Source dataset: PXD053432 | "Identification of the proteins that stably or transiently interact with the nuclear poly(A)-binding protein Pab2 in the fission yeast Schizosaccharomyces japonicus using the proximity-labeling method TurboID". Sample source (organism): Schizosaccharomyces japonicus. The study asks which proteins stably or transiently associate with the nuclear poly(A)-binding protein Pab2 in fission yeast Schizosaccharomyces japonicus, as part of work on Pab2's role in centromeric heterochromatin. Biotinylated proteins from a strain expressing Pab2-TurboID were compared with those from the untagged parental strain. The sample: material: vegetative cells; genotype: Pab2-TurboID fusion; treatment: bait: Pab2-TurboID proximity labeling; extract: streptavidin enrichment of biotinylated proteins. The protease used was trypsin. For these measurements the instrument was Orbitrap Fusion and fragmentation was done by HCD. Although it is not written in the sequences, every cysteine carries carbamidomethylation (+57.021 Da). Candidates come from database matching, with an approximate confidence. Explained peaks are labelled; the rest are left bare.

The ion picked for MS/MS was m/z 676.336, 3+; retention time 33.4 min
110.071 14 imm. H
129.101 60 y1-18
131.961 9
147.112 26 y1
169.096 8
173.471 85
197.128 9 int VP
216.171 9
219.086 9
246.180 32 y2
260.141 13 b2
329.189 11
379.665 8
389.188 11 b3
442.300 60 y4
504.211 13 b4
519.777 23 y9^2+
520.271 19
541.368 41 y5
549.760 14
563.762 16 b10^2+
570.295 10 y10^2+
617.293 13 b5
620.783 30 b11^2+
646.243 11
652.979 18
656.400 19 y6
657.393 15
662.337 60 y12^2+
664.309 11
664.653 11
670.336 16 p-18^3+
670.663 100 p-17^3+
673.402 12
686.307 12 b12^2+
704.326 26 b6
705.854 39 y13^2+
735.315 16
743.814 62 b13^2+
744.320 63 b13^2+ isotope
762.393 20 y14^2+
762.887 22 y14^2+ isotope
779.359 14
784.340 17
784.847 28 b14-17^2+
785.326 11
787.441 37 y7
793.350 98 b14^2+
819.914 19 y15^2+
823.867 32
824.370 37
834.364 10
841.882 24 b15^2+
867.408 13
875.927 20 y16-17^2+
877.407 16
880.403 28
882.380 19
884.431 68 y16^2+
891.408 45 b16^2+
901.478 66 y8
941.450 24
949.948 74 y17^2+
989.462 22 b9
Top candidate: KMEDLSPSTHNMDVPVVK, probability 0.99
Modifications: none; Calculated monoisotopic mass: 2025.9863 Da; Intensity explained: 73%; Protein match: Eukaryotic translation initiation factor 5A (tif51, B6K1S7); Position in protein: 69-86; Species: Schizosaccharomyces japonicus; Precursor neutral mass: 2025.986 Da; Order taken from the database: P7-S8